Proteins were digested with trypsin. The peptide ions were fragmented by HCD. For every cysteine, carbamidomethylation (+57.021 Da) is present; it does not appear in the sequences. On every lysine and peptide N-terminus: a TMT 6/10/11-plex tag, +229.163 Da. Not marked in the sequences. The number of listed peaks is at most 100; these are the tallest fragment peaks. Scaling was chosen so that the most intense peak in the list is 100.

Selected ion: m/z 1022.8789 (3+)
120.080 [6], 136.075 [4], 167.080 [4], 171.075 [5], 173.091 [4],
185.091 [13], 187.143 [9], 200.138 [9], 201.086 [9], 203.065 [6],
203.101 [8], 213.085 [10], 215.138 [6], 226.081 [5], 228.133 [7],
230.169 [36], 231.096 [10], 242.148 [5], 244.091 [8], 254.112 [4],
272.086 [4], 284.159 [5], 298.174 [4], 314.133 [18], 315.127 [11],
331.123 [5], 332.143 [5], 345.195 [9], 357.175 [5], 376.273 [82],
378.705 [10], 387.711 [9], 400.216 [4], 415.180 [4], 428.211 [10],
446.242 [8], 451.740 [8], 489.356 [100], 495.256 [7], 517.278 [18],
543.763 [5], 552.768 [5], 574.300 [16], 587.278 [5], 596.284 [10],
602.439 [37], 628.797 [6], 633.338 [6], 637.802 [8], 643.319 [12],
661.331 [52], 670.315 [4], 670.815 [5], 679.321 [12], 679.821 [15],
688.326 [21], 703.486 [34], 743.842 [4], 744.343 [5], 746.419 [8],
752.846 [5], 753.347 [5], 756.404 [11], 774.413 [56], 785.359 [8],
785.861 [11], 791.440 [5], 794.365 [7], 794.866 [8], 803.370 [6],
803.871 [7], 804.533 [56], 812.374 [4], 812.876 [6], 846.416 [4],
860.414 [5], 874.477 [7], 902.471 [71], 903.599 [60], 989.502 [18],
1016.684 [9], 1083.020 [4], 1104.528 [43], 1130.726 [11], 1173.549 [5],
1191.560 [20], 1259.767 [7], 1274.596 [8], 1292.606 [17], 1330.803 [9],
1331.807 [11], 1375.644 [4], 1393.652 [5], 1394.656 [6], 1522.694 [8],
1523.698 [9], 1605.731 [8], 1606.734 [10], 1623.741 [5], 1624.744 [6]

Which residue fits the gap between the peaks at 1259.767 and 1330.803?
That is a gap of 71.036, so it matches alanine (A) (residue mass 71.037).

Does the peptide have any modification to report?
No, none to report.

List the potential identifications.
DTAGSLQSDSTTETIAENIVTTILK
Probability: 0.99

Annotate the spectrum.
376.27 y1 +K, 489.36 y2 +L, 602.44 y3 +I, 703.49 y4 +T, 804.53 y5 +T, 903.60 y6 +V, 1016.68 y7 +I, 1130.73 y8 +N, 1259.77 y9 +E, 1330.80 y10 +A, 345.20 b1 +D, 446.24 b2 +T, 517.28 b3 +A, 574.30 b4 +G, 661.33 b5 +S, 774.41 b6 +L, 902.47 b7 +Q, 989.50 b8 +S, 1104.53 b9 +D, 1191.56 b10 +S, 1292.61 b11 +T, 1393.65 b12 +T, 1522.69 b13 +E, 1623.74 b14 +T, 643.32 b5-H2O, 756.40 b6-H2O, 1173.55 b10-H2O, 1274.60 b11-H2O, 1375.64 b12-H2O, 1605.73 b14-H2O, 633.34 a5, 746.42 a6, 874.48 a7, 173.09 internal TA, 185.09 internal TT-H2O, 187.14 internal TI-CO, 200.14 internal NI-CO, 201.09 internal AE, 203.07 internal SD, 203.10 internal TT, 213.09 internal TE-H2O, 215.14 internal TI, 226.08 internal EN-H2O, 228.13 internal NI, 231.10 internal TE, 242.15 internal LQ, 244.09 internal EN, 314.13 internal TTE-H2O, 315.13 internal AEN, 331.12 internal QSD, 332.14 internal TTE, 357.18 internal ENI, 428.21 internal IAEN, 230.17 whole tag, 1331.81 y10 isotope, 1394.66 b12 isotope, 1523.70 b13 isotope, 1606.73 b14-H2O isotope, 1624.74 b14 isotope